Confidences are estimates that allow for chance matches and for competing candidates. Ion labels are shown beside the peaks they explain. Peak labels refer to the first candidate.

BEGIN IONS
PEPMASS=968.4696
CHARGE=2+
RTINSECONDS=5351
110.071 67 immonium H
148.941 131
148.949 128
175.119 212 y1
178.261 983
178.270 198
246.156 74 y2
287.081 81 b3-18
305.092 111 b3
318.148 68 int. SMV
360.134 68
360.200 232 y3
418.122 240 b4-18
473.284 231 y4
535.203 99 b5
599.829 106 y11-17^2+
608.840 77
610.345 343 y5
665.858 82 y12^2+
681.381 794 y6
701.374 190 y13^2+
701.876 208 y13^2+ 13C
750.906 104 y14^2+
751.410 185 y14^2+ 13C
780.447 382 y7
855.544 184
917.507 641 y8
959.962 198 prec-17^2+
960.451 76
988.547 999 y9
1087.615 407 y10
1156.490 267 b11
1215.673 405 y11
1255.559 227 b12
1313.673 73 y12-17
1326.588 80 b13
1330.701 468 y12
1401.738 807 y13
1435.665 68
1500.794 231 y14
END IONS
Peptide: GC[Carbamidomethyl]SMVADQVAHVAHLNAR
Probability: 99%
Molecular formula: C79H130N28O25S2
Intensity explained: 82%
Backbone bonds with an ion: 15 of 17
Order not shown by the fragments: G1-S3

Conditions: Sample species: Rhizobium etli CFN 42. The peptides come from proteins digested with trypsin. The instrument was LTQ, and the fragmentation method was HCD.